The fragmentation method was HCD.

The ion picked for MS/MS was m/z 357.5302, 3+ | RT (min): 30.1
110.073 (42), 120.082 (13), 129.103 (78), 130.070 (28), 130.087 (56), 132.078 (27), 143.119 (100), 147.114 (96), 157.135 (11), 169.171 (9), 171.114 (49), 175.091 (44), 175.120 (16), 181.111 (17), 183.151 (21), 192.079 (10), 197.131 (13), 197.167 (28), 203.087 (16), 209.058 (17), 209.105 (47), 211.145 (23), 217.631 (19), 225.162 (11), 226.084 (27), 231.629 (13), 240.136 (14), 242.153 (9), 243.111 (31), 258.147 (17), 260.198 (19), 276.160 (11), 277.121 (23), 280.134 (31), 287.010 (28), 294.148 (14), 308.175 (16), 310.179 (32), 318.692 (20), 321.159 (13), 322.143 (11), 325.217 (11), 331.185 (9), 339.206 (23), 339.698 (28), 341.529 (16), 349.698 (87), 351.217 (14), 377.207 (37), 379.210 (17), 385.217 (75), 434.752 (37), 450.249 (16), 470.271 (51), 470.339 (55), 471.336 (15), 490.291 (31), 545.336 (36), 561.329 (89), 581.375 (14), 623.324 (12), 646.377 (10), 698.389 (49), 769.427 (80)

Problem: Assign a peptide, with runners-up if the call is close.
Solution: MAVAHALTEK
Estimated confidence: 99%

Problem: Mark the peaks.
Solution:
| m/z | ion |
|---|---|
| 110.073 | imm H |
| 129.103 | y1-H2O+ |
| 130.070 | y2-NH3++ |
| 130.087 | y1-NH3+ |
| 143.119 | internal-AV-CO |
| 147.114 | y1+ |
| 171.114 | internal-AV |
| 175.091 | a2+ |
| 181.111 | internal-AH-CO |
| 203.087 | b2+ |
| 209.105 | internal-AH |
| 242.153 | internal-AVA |
| 258.147 | y2-H2O+ |
| 276.160 | y2+ |
| 308.175 | internal-VAH |
| 349.698 | y6++ |
| 377.207 | y3+ |
| 379.210 | internal-AVAH |
| 385.217 | y7++ |
| 434.752 | y8++ |
| 470.271 | y9++ |
| 490.291 | y4+ |
| 561.329 | y5+ |
| 698.389 | y6+ |
| 769.427 | y7+ |